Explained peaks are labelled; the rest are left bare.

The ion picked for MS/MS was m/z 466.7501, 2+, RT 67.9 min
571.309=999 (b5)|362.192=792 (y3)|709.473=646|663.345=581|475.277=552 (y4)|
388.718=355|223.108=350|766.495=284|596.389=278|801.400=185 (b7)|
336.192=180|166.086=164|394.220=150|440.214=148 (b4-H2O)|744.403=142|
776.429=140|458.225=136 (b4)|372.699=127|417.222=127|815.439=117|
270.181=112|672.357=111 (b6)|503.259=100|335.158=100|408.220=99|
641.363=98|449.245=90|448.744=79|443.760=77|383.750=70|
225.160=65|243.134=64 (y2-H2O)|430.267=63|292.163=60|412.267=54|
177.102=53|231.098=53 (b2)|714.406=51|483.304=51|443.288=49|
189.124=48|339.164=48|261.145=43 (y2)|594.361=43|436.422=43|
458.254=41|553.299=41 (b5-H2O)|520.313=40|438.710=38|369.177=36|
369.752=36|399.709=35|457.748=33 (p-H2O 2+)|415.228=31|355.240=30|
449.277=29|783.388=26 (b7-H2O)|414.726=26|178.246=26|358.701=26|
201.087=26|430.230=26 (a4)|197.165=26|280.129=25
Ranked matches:
#1 TEVQLTEL - 60%
#2 SLEQLTEL - 30%
Likely co-fragmented peptide: GRVVALLGF (2+), giving y1 166.086, y2 223.108, y3 336.192, b4 412.267, y4 449.277, b5 483.304, y5 520.313, b6 596.389, b7 709.473, b8 766.495

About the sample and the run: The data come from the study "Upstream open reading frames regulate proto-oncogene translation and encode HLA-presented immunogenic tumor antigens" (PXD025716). Sample from Homo sapiens. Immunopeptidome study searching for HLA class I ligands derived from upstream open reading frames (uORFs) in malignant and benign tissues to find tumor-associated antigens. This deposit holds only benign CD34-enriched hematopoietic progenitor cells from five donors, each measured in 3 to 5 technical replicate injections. HLA class I immunoaffinity purification with pan-HLA antibody W6/32 from CD34-enriched progenitor cells; peptides separated on 25 cm PepMap nano-LC column, 90 min gradient, Orbitrap Fusion Lumos, data-dependent top-speed CID, m/z 400–650. A protease was not used on the sample before the peptides were measured. Note that fragmentation was by CID.